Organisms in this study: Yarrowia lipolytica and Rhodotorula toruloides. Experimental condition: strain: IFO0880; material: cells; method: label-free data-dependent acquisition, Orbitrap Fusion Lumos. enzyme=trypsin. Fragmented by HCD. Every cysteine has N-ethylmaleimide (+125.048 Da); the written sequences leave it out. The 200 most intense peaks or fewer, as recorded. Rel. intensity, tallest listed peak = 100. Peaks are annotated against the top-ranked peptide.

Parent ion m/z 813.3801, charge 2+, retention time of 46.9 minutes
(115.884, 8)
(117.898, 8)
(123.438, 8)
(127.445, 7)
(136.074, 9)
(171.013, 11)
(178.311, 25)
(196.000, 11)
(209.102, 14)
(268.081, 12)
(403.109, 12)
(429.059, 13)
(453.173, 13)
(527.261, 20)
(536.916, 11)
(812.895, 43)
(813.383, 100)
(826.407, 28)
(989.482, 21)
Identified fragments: y5 527.261; y8 +ALD 826.407; y9 +Y 989.482; precursor 2+ 813.383; immonium Y 136.074
Candidates:
* YSSADLYALDHGTGR 60%
* something unlisted 40%
Measured neutral mass: 1624.746 Da